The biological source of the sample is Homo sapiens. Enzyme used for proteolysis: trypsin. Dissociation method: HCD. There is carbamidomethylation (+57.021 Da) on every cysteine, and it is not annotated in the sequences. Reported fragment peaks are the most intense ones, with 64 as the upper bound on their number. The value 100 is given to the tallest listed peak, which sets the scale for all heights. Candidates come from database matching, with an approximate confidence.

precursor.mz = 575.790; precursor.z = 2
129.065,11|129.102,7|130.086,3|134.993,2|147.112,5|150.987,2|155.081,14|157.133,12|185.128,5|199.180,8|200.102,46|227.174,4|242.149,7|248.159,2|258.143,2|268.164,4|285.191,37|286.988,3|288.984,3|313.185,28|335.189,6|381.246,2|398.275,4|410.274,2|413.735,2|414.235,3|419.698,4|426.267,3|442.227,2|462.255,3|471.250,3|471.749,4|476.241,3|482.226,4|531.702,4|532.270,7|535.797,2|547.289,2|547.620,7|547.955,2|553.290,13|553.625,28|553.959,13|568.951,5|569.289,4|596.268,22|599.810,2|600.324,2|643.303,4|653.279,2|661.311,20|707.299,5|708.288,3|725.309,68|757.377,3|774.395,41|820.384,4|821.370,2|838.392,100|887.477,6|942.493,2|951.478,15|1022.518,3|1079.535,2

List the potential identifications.
AGAIIENM[Oxidation]STK
Est. probability: 99%
Other contenders: none found

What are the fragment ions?
129.065 b2, 129.102 y1-H2O, 130.086 y1-NH3, 147.112 y1, 157.133 internal-AI-CO, 185.128 internal-AI, 199.180 internal-II-CO, 200.102 b3, 227.174 internal-II, 242.149 internal-GAI, 248.159 y2, 285.191 a4, 313.185 b4, 335.189 y3, 398.275 a5, 419.698 y7++, 426.267 b5, 476.241 y8++, 482.226 y4, 532.270 y5-CH4SO, 596.268 y5, 661.311 y6-CH4SO, 707.299 y6-H2O, 708.288 y6-NH3, 725.309 y6, 774.395 y7-CH4SO, 820.384 y7-H2O, 821.370 y7-NH3, 838.392 y7, 887.477 y8-CH4SO, 951.478 y8, 1022.518 y9, 1079.535 y10

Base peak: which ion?
m/z 838.392, ion y7, the last 7 residues (IENMSTK), charge 1+.